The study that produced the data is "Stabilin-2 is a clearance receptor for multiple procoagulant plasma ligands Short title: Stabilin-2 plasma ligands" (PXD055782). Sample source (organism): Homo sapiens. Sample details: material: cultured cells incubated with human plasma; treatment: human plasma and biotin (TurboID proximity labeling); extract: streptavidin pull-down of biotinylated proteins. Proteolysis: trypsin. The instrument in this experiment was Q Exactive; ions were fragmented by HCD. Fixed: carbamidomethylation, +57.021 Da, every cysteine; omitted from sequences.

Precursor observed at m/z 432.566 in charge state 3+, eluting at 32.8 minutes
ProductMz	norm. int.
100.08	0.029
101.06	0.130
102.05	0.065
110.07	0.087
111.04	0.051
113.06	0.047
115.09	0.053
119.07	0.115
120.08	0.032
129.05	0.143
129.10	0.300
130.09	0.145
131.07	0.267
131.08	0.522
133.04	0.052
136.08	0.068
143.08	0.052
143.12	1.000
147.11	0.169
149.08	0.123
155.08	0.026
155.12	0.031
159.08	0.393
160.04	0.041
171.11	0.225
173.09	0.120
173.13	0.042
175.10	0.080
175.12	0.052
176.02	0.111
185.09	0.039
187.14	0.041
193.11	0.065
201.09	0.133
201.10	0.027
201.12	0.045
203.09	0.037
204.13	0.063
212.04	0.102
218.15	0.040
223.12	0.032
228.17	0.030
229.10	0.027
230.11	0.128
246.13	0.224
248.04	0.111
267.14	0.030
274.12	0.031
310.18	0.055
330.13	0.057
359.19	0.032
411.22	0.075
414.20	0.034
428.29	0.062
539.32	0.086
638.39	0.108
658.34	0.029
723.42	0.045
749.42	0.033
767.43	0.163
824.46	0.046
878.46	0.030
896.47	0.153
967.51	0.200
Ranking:
  AVSAAEEVKTYK	0.99
Elemental formula: C57H94N14O20
Share of listed intensity explained: 44%
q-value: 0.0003
Protein match: Transport and Golgi organization protein 1 homolog (MIA3, Q5JRA6)
Position in protein: 1559-1570
Protein's organism: Homo sapiens
Neutral mass: 1294.676 Da
Residues the ladder does not order: A1-V2, S3-A4
Fragment ions: a2 143.12, y1-H2O 129.10, b2 171.11, y8 967.51, y1 147.11, y6 767.43, y7 896.47, y1-NH3 130.09, internal SAA 230.11, y5 638.39, y4 539.32, y3 411.22, immonium Y 136.08, immonium E 102.05, internal AEE 330.13, y2 310.18, y6-H2O 749.42, y7-H2O 878.46